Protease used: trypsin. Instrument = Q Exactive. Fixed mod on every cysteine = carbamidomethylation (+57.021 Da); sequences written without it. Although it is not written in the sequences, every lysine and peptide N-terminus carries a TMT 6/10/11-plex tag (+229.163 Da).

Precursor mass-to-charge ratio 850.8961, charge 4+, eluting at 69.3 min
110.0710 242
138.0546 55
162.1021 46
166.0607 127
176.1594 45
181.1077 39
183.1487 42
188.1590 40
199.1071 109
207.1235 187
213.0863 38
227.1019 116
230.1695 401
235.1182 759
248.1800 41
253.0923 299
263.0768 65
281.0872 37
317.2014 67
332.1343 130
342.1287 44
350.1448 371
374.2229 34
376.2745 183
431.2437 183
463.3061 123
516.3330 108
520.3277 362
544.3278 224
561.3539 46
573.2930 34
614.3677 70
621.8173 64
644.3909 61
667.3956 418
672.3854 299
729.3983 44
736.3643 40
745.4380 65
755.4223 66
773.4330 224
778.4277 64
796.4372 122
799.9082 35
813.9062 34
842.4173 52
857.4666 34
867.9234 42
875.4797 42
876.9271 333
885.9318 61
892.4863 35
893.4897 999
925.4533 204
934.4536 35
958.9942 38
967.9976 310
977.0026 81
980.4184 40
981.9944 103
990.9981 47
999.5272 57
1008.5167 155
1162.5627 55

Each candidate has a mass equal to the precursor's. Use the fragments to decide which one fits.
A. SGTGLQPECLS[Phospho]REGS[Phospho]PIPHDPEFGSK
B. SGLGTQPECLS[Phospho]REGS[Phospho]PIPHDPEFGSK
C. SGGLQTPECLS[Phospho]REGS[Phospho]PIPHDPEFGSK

C, SGGLQTPECLS[Phospho]REGS[Phospho]PIPHDPEFGSK. Matching the b and y ions to the spectrum gives 13 for A, 14 for B and 16 for C.

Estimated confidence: high
Marked peaks: 376.2745 y1+ +K; 463.3061 y2+ +S; 520.3277 y3+ +G; 667.3956 y4+ +F; 796.4372 y5+ +E; 893.4897 y6+ +P; 1008.5167 y7+ +D; 573.2930 y8++ +H; 621.8173 y9++ +P; 317.2014 b1+ +S; 374.2229 b2+ +G; 431.2437 b3+ +G; 544.3278 b4+ +L; 672.3854 b5+ +Q; 773.4330 b6+ +T; 999.5272 b8+ +PE; 778.4277 y5-H2O+; 875.4797 y6-H2O+; 755.4223 b6-H2O+; 813.9062 b13-H3PO4++; 842.4173 b14-H3PO4++; 516.3330 a4+; 644.3909 a5+; 745.4380 a6+; 199.1071 int TP; 207.1235 int PH-CO; 213.0863 int DP; 227.1019 int PE; 235.1182 int PH; 253.0923 int HD; 263.0768 int LS[Phospho]-H2O; 281.0872 int LS[Phospho]; 342.1287 int DPE; 350.1448 int PHD; 110.0710 immonium H; 230.1695 cleaved tag